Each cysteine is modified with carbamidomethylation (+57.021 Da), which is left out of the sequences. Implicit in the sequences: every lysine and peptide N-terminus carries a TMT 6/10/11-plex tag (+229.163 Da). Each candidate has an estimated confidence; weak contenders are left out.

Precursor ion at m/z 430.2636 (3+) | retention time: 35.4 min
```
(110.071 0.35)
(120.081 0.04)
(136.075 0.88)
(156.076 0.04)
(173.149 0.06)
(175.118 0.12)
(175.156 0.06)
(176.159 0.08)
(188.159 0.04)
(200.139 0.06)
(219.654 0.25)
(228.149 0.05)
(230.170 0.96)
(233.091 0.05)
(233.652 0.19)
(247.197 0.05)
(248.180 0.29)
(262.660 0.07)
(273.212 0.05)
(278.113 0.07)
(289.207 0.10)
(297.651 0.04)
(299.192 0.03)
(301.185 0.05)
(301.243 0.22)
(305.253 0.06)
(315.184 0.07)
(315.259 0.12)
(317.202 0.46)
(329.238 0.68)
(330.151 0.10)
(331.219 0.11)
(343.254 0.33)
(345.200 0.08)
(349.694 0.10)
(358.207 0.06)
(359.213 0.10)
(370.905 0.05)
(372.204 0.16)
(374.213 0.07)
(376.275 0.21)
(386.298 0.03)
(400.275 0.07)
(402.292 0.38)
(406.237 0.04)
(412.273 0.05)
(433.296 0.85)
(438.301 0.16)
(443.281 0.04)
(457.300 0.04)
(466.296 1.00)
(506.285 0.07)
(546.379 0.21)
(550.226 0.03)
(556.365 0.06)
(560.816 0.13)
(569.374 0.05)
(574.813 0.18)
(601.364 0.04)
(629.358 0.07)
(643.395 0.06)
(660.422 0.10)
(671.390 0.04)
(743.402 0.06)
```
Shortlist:
1. VHYNIGK - 99%
PTMs: only the fixed ones
Elemental formula: C54[13C]8H99N13[15N]2O14
Mass error: -1.2 ppm
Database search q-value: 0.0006
Residues the ladder does not order: none
Labelled peaks:
376.275 y1 +K
433.296 y2 +G
546.379 y3 +I
660.422 y4 +N
329.238 b1 +V
466.296 b2 +H
233.652 b2^2+
629.358 b3 +Y
315.184 b3^2+
743.402 b4 +N
372.204 b4^2+
643.395 y4-NH3
301.243 a1
438.301 a2
601.364 a3
278.113 internal YN
110.071 H immonium
136.075 Y immonium
230.170 intact tag

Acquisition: The study covers Homo sapiens and Mus musculus. Sample conditions: method: TMT isobaric labelling, high pH reversed-phase fractionation, nanoLC-MS/MS DDA; fraction: fraction 3. The proteins had been digested by trypsin. Fragmentation by HCD.